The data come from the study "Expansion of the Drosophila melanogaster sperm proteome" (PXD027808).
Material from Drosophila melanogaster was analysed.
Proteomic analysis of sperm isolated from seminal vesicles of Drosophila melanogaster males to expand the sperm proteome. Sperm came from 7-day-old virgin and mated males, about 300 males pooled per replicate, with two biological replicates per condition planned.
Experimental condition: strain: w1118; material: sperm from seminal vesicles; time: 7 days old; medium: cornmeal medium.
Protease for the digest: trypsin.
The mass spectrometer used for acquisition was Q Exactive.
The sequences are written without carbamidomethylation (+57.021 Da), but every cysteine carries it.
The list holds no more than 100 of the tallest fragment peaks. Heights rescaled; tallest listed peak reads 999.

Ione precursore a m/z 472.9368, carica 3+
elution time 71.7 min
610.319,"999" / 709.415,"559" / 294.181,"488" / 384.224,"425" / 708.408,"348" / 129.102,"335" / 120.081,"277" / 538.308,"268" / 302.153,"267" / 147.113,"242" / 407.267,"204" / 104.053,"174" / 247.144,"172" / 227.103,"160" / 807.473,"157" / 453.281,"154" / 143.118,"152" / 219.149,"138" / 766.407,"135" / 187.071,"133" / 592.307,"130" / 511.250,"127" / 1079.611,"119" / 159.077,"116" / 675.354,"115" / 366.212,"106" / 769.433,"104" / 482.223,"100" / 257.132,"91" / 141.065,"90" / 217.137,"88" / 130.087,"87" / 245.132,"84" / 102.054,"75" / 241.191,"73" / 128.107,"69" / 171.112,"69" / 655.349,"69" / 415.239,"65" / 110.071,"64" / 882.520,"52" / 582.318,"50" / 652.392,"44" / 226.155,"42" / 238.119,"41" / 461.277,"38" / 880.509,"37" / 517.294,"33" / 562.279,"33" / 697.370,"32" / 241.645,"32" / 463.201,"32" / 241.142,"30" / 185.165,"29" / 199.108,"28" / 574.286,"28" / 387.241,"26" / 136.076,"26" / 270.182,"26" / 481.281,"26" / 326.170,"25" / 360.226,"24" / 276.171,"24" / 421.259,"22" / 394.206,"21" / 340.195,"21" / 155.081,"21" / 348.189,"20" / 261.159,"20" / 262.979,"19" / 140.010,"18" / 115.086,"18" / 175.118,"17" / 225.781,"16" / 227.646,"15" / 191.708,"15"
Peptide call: KPGTPEVGLMIFK [99%]
Modified residues: none; Monoisotopic mass: 1415.7847 Da; Error: +2.8 ppm; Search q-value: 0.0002; Organism: Drosophila melanogaster; Neutral mass: 1415.789 Da
Ion assignments: E immonium (102.054) | M immonium (104.053) | F immonium (120.081) | y1-H2O (129.102) | y1-NH3 (130.087) | internal-GT-H2O (141.065) | internal-GL-CO (143.118) | y1 (147.113) | internal-PG (155.081) | internal-GT (159.077) | internal-GL (171.112) | internal-TP (199.108) | internal-LM-CO (217.137) | b2 (226.155) | internal-PE (227.103) | b5(2+) (241.142) | internal-LM (245.132) | internal-IF (261.159) | internal-VGL (270.182) | y2-H2O (276.171) | y2 (294.181) | internal-GLM (302.153) | internal-PEV (326.170) | b4-H2O (366.212) | b4 (384.224) | y3 (407.267) | internal-GLMI (415.239) | a5 (453.281) | b5 (481.281) | internal-PGTPE (482.223) | y9(2+) (517.294) | y4 (538.308) | b6-H2O (592.307) | b6 (610.319) | y6 (708.408) | b8 (766.407) | y7 (807.473)